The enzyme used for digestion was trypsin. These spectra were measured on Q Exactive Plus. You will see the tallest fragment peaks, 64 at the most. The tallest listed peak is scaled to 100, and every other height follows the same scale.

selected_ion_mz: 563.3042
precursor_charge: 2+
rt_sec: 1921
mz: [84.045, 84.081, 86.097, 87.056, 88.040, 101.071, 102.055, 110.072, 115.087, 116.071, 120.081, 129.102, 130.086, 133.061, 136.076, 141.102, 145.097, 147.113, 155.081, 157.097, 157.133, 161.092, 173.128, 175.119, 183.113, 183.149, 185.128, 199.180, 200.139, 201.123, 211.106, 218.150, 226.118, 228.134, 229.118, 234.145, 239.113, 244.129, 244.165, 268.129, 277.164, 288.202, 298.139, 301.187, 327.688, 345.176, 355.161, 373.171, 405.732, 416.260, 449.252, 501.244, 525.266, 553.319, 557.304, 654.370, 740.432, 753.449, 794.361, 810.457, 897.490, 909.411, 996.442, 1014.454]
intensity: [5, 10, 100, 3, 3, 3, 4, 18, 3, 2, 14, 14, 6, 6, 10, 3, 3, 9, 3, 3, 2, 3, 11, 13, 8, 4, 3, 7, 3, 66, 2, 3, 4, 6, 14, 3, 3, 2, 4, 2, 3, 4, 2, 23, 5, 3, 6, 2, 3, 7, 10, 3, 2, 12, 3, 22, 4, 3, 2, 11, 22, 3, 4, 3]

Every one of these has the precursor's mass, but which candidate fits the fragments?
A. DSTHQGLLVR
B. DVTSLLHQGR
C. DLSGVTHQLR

Candidate C. Ion matches (b and y): 1 for A, 3 for B and 12 for C.

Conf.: very high
Ion assignments:
175.119	y1
288.202	y2
416.260	y3
553.319	y4
654.370	y5
327.688	y5++
810.457	y7
405.732	y7++
897.490	y8
449.252	y8++
229.118	b2
373.171	b4
211.106	b2-H2O
298.139	b3-H2O
355.161	b4-H2O
88.040	a1
201.123	a2
345.176	a4
129.102	int. GV-CO
157.097	int. GV
226.118	int. SGV-H2O
239.113	int. TH
244.129	int. SGV
84.045	Q-NH3 immonium
86.097	L/I immonium
101.071	Q immonium
110.072	H immonium